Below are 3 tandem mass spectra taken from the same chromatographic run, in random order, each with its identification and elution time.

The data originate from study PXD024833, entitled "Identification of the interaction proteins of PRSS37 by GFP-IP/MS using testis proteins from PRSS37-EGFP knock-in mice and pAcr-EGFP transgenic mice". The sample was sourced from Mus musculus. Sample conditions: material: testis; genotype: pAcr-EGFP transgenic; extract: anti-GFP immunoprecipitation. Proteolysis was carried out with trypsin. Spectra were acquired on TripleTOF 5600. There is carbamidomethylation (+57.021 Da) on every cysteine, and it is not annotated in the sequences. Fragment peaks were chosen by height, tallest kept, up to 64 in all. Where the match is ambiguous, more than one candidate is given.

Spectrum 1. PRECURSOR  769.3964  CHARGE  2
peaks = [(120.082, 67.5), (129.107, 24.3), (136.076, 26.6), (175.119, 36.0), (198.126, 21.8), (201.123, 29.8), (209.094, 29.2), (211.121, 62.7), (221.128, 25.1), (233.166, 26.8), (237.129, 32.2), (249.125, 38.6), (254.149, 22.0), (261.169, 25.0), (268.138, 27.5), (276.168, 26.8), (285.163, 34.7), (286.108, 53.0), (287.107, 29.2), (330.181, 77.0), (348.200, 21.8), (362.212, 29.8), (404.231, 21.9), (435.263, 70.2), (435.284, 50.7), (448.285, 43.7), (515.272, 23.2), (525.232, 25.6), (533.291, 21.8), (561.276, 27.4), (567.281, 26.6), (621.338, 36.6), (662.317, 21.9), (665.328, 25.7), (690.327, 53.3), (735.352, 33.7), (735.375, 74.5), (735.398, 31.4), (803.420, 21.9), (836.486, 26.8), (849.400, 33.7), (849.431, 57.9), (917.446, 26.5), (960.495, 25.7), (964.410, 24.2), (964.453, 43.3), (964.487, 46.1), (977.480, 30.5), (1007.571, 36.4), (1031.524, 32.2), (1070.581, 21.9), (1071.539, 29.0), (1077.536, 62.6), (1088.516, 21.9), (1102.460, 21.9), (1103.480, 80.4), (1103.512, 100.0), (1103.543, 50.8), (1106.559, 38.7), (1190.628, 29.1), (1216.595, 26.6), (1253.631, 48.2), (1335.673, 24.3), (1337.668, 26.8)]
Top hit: VTFLLDNPAYQTR
Reliability: highly likely
Could also be: none
Peak annotations: 120.082 -> immonium F, 136.076 -> immonium Y, 175.119 -> y(1), 201.123 -> b(2), 276.168 -> y(2), 330.181 -> b(3)-H2O, 404.231 -> y(3), 567.281 -> y(4), 735.375 -> y(6), 803.420 -> b(7), 849.431 -> y(7), 964.453 -> y(8), 1077.536 -> y(9), 1190.628 -> y(10), 1337.668 -> y(11)
tR = 53.6 min

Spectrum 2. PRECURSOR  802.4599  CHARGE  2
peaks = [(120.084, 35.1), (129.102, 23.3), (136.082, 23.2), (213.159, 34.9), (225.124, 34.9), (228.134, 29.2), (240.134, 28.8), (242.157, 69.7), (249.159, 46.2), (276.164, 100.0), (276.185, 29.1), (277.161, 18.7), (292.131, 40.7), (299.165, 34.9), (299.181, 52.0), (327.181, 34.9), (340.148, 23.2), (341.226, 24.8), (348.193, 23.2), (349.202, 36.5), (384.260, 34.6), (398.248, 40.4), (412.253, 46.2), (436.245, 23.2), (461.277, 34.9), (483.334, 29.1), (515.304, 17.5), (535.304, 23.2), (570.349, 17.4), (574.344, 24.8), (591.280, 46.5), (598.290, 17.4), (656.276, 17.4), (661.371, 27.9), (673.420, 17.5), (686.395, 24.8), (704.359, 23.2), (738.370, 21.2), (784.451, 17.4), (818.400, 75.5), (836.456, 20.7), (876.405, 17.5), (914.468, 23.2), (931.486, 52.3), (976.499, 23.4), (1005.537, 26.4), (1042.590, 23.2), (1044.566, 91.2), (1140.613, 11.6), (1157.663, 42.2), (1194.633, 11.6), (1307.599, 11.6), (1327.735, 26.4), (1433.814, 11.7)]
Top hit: VALYLLLNLAEDTR
Reliability: almost certain
Could also be: none
Peak annotations: 276.164 -> y(2), 348.193 -> internal-ALY, 412.253 -> internal-LNLA, 461.277 -> internal-ALYL, 591.280 -> y(5), 673.420 -> b(6), 704.359 -> y(6), 818.400 -> y(7), 914.468 -> y(8)-NH3, 931.486 -> y(8), 1044.566 -> y(9), 1140.613 -> y(10)-NH3, 1157.663 -> y(10), 1433.814 -> y(12)
tR = 69.3 min

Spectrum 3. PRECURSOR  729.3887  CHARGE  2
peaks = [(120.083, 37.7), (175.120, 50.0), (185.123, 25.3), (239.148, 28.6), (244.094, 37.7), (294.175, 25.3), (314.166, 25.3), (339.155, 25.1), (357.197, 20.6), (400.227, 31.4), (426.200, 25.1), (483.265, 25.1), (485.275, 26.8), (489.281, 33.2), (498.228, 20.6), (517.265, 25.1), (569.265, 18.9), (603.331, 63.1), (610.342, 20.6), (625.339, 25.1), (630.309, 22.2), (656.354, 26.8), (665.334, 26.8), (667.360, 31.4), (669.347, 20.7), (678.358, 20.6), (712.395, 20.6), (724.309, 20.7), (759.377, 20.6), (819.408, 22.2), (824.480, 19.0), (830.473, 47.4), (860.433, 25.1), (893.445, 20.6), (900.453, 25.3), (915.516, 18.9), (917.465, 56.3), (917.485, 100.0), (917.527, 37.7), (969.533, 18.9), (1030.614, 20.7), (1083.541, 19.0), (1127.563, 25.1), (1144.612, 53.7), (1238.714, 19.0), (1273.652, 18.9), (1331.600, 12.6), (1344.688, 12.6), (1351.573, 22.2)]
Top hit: LAENISNLNNSLR
Reliability: almost certain
Could also be: none
Peak annotations: 175.120 -> y(1), 489.281 -> y(4), 603.331 -> y(5), 900.453 -> y(8)-NH3, 917.485 -> y(8), 1083.541 -> b(10), 1144.612 -> y(10), 1273.652 -> y(11), 1344.688 -> y(12)
tR = 40.4 min